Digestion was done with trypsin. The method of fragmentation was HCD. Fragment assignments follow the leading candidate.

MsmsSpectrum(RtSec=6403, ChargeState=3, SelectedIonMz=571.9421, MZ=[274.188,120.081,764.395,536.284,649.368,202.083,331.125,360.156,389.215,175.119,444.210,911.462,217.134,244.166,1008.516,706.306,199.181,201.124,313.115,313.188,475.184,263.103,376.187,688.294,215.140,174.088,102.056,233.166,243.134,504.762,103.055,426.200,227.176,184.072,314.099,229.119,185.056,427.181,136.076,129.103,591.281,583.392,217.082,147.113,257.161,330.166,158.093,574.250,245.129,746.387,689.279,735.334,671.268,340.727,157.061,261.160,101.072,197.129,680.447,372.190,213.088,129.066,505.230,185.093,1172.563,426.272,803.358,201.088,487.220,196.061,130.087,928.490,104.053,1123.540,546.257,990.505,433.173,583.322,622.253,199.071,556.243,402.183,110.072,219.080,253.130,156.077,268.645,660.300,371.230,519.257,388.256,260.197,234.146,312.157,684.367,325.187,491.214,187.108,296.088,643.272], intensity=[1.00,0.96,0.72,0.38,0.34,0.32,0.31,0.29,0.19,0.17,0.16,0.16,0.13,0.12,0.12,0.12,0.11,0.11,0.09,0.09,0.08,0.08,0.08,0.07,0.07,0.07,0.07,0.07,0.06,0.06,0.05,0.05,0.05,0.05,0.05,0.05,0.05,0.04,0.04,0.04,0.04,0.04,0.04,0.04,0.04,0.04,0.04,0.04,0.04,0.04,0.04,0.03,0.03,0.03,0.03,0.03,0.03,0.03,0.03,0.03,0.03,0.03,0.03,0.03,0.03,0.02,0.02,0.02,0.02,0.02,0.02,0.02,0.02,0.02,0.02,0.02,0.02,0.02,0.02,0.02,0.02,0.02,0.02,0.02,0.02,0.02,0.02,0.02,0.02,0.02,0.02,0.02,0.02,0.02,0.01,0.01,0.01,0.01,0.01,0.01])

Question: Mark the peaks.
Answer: y1 +R = 175.119 | y2 +V = 274.188 | y3 +D = 389.215 | y4 +F = 536.284 | y4²⁺ = 268.645 | y5 +L = 649.368 | y5²⁺ = 325.187 | y6 +D = 764.395 | y7 +F = 911.462 | y8 +P = 1008.516 | y8²⁺ = 504.762 | y9 +D = 1123.540 | b2 +NS = 202.083 | b3 +E = 331.125 | b4 +L = 444.210 | b5 +F = 591.281 | b6 +D = 706.306 | b7 +P = 803.358 | y1-NH3 = 158.093 | y2-NH3 = 257.161 | y3-NH3 = 372.190 | y4-NH3 = 519.257 | y6-H2O = 746.387 | y8-H2O = 990.505 | b2-H2O = 184.072 | b2-NH3 = 185.056 | b3-H2O = 313.115 | b3-NH3 = 314.099 | b4-H2O = 426.200 | b4-NH3 = 427.181 | b5-NH3 = 574.250 | b6-H2O = 688.294 | b6-NH3 = 689.279 | a2 = 174.088 | internal DP-CO = 185.093 | internal SE-H2O = 199.071 | internal DL-CO = 201.124 | internal DP = 213.088 | internal EL-CO = 215.140 | internal SE = 217.082 | internal PF-CO = 217.134 | internal DL = 229.119 | internal LF-CO = 233.166 | internal EL = 243.134 | internal PF = 245.129 | internal LF = 261.160 | internal FD = 263.103 | internal SEL-H2O = 312.157 | internal SEL = 330.166 | internal FDP = 360.156 | internal LFD = 376.187 | internal DPFD = 475.184 | internal DLFD = 491.214 | internal ELFD = 505.230 | internal PFDLFD = 735.334 | imm. E = 102.056 | imm. F = 120.081

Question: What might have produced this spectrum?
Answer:
1. NSELFDPFDLFDVR (secure)